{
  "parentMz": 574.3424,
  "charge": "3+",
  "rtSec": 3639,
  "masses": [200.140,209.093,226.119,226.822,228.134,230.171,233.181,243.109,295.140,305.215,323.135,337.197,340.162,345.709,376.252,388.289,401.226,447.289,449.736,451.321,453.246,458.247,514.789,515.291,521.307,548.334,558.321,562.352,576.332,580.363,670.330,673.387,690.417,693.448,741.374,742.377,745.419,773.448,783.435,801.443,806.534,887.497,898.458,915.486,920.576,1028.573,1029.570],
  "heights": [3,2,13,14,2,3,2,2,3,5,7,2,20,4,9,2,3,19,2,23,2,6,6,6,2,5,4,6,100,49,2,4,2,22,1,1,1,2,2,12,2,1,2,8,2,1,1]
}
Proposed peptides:
1. (+304.21)-AAEPQNLIEK(+304.21) [99%]
Theoretical neutral mass: 1720.0016 Da
Mass error: +2.2 ppm
Bonds covered: 9 of 9
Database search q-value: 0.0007
Species: Bdellovibrio bacteriovorus
Observed mass: 1720.005 Da
Order not fixed by the main ion series: none
Assignments: 200.140 (int NL-CO), 226.119 (int PQ), 228.134 (int NL), 243.109 (int QN), 305.215 (intact tag), 340.162 (int PQN), 376.252 (b1), 447.289 (b2), 451.321 (y1), 453.246 (int PQNL), 548.334 (a3), 558.321 (b3-H2O), 562.352 (y2-H2O), 576.332 (b3), 580.363 (y2), 673.387 (b4), 693.448 (y3), 773.448 (a5), 783.435 (b5-H2O), 801.443 (b5), 806.534 (y4), 887.497 (a6), 898.458 (b6-NH3), 915.486 (b6), 920.576 (y5), 1028.573 (b7), 1029.570 (b7 M+1)

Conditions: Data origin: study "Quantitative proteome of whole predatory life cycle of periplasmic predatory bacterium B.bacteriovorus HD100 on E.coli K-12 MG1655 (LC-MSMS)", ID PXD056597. In terms of species, the sample is from Bdellovibrio bacteriovorus HD100. Experimental condition: strain: HD100 and K-12 MG1655; material: cell pellet; genotype: wild type; medium: Ca/HEPES buffer. Enzyme: trypsin. Instrument: Orbitrap Fusion Lumos.